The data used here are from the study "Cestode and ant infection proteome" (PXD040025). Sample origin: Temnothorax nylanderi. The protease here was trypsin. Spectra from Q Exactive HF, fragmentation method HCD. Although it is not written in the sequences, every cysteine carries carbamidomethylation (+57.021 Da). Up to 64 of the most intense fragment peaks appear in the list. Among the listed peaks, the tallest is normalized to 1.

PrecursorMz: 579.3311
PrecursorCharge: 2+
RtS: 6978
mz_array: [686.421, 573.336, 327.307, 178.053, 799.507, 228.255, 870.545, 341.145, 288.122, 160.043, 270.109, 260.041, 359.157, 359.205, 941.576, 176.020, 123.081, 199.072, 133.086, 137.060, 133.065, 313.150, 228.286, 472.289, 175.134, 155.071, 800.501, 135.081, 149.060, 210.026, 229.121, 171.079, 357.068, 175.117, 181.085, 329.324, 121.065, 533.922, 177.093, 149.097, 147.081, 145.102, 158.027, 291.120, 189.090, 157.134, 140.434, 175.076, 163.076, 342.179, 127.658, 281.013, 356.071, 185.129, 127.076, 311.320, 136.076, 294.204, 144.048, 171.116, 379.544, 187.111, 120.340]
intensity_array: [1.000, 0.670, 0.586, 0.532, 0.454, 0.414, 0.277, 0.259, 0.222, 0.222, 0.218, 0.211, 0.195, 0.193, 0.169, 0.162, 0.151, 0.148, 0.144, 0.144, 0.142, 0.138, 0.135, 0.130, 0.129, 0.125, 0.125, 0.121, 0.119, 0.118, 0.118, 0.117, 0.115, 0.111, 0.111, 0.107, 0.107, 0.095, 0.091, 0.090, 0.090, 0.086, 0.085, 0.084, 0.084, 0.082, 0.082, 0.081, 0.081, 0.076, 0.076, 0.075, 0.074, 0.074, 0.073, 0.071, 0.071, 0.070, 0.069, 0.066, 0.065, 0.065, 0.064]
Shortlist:
* ESAAILTLPSR (0.99)
Elemental formula: C50H88N14O17 | Theoretical neutral mass: 1156.6452 Da | Matched intensity: 42% | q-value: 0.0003 | Observed mass: 1156.648 Da | Order not fixed by the main ion series: E1-S2, P9-S10
Identified fragments: y1 175.117; y3 359.205; y4 472.289; y5 573.336; y6 686.421; y7 799.507; y8 870.545; y9 941.576; b3 288.122; b4 359.157; y3-17 342.179; b2-18 199.072; b3-18 270.109; b4-18 341.145; a2 189.090; int AI-28 157.134; int AI 185.129